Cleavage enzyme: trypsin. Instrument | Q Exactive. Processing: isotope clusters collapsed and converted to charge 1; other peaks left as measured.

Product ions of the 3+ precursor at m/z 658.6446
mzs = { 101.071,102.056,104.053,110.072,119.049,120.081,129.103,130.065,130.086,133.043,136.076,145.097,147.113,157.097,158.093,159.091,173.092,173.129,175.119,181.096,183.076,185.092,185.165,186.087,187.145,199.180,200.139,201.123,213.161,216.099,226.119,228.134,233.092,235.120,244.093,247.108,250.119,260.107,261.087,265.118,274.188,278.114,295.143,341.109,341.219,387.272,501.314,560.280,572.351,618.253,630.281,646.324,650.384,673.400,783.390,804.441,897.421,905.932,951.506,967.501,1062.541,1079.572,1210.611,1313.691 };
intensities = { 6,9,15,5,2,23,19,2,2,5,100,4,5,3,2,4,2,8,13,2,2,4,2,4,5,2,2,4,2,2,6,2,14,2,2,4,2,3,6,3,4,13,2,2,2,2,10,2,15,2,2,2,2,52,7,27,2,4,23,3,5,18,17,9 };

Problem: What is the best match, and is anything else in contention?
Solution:
  YNEDNKMQFMTANLVR (0.99)

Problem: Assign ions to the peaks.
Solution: 101.07 imm(Q) | 102.06 imm(E) | 104.05 imm(M) | 120.08 imm(F) | 136.08 imm(Y) | 145.10 int. TA-CO | 158.09 y1-NH3 | 173.09 int. TA | 175.12 y1 | 185.17 int. LV-CO | 186.09 int. AN | 200.14 int. NL-CO | 213.16 int. LV | 216.10 int. NE-CO | 228.13 int. NL | 244.09 int. NE | 250.12 a2 | 260.11 b2-H2O | 261.09 b2-NH3 | 274.19 y2 | 278.11 b2 | 387.27 y3 | 501.31 y4 | 572.35 y5 | 673.40 y6 | 804.44 y7 | 897.42 y15-NH3^2 | 905.93 y15^2 | 951.51 y8 | 1062.54 y9-NH3 | 1079.57 y9 | 1210.61 y10